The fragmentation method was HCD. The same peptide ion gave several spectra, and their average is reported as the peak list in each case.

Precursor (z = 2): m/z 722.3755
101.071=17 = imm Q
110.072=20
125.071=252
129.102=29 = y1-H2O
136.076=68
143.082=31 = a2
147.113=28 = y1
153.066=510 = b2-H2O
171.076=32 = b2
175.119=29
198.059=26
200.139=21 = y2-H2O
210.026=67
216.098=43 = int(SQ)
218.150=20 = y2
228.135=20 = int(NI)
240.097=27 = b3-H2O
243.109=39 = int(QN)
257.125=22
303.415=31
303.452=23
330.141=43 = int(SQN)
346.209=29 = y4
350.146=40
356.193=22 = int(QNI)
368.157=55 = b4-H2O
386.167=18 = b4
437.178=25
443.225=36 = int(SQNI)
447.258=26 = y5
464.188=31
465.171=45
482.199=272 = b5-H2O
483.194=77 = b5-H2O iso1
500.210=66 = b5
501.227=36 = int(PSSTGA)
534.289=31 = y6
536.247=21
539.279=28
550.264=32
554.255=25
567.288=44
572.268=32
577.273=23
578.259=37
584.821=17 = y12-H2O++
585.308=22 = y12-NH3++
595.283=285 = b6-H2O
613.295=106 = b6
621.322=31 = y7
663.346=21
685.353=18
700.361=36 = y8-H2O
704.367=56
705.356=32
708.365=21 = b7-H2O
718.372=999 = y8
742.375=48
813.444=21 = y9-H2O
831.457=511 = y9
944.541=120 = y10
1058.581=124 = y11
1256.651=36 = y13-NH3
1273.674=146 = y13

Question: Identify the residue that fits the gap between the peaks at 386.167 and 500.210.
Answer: For a gap of 114.043, the match is asparagine (N), with residue mass 114.043.

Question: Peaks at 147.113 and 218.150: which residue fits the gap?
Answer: Between the peaks lies a gap of 71.037, matching alanine (A), for which the residue mass is 71.037.

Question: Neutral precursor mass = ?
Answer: (m/z − 1.00728) × 2 = 1442.736 Da.

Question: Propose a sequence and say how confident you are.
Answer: [Acetyl]-GASQNIIPSSTGAAK - 0.99